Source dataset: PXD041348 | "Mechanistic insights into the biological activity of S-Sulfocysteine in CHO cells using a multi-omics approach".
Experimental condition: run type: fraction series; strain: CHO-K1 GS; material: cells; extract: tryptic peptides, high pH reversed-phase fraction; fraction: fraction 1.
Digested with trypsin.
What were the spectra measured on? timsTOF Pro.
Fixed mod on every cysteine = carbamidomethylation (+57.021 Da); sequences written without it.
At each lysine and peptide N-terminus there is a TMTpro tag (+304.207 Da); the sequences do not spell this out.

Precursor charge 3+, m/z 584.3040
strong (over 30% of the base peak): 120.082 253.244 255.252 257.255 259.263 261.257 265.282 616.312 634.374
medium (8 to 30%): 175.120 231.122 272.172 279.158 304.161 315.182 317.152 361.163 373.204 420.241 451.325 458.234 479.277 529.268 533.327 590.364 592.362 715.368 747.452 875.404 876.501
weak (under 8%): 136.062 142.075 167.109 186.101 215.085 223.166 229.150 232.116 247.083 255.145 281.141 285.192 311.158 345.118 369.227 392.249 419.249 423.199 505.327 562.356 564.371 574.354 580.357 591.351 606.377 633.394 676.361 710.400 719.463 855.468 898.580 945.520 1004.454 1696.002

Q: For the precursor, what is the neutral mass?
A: From (m/z − 1.00728) × 3 we get 1749.890 Da.

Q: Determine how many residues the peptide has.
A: Peptide length = 13 residues.

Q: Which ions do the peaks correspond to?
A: 175.12 -> y1 | 272.17 -> y2 | 458.23 -> y4 | 529.27 -> y5 | 616.31 -> y6 | 715.37 -> y7 | 875.40 -> y8 | 1004.45 -> y9 | 420.24 -> b1 | 533.33 -> b2 | 634.37 -> b3 | 747.45 -> b4 | 876.50 -> b5 | 255.15 -> y2-NH3 | 392.25 -> a1 | 505.33 -> a2 | 606.38 -> a3 | 719.46 -> a4

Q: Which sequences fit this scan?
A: DITLECVSAGEPR [0.99]

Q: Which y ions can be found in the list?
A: y1, y2, y4, y5, y6, y7, y8 and y9.

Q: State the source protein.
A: Basement membrane-specific heparan sulfate proteoglycan core protein (Hspg2, A0A8C2N3A8), residues 3128 to 3140; it is shared, with other genes numbering 2.